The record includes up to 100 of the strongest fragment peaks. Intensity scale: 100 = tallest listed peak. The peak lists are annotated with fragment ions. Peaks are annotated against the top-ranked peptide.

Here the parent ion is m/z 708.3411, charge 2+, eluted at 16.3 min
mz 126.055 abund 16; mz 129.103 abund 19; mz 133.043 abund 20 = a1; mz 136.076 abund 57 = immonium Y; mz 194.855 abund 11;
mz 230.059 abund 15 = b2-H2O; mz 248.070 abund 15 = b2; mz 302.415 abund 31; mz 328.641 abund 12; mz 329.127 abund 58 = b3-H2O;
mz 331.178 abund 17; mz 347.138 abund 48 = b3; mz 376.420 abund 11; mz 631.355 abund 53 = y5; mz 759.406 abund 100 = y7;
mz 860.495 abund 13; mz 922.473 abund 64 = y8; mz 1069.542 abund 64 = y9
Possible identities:
#1 C[Carbamidomethyl]SVFYGAPSK[Carbamidomethyl]SR	0.35
Observed mass: 1414.668 Da

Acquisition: This one is from Homo sapiens. Sample conditions: material: synovial fluid; clinical group: knee osteoarthritis. Proteolysis: trypsin. Instrument = Q Exactive HF-X; fragmentation = HCD.